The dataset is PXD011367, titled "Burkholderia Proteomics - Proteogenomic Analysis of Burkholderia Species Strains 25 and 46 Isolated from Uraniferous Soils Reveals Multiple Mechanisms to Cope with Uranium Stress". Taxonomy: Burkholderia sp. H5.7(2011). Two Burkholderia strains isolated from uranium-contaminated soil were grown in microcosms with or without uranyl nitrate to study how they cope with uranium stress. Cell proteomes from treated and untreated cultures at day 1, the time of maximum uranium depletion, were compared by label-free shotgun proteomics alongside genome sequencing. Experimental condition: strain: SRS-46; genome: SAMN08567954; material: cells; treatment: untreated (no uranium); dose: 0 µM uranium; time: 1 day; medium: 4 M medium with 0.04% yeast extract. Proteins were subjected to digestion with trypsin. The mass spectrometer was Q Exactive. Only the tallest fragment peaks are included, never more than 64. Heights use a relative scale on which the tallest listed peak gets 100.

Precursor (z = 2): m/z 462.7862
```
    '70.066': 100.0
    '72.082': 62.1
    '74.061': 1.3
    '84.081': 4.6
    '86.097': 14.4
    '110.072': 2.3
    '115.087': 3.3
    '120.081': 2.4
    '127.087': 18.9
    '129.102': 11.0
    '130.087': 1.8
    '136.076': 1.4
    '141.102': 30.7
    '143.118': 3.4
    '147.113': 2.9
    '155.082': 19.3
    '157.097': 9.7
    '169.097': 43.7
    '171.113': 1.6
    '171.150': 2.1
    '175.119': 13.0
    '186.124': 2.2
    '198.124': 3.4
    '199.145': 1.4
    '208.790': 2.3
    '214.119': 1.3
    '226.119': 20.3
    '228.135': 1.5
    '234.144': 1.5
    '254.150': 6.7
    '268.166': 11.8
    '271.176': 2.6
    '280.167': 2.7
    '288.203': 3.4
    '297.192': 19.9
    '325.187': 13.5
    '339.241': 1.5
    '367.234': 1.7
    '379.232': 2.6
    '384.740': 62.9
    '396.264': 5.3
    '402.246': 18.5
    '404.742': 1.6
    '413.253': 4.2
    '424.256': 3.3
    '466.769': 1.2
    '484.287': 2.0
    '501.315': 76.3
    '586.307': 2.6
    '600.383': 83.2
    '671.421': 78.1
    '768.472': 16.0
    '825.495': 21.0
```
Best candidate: VGPAVVNIR [confident, 99%]
Modifications: none | Elemental formula: C41H73N13O11 | Theoretical neutral mass: 923.5553 Da | Precursor mass error: +2.8 ppm | Bond coverage: 8 of 8 | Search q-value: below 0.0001 | Order taken from the database: none
Identified fragments: 70.07: imm. P | 72.08: imm. V | 86.10: imm. L/I | 127.09: internal-GP-CO | 129.10: a2 | 141.10: internal-PA-CO | 143.12: internal-AV-CO | 155.08: internal-GP | 157.10: b2 | 169.10: internal-PA | 171.11: internal-AV | 171.15: internal-VV-CO | 175.12: y1 | 186.12: internal-VN-CO | 199.15: internal-VV | 214.12: internal-VN | 226.12: internal-GPA | 228.14: internal-NI | 254.15: b3 | 268.17: internal-PAV | 271.18: y2-NH3 | 288.20: y2 | 297.19: a4 | 325.19: b4 | 367.23: internal-PAVV | 384.74: y7++ | 396.26: a5 | 402.25: y3 | 404.74: y8-NH3++ | 413.25: y8++ | 424.26: b5 | 484.29: y4-NH3 | 501.32: y4 | 600.38: y5 | 671.42: y6 | 768.47: y7 | 825.50: y8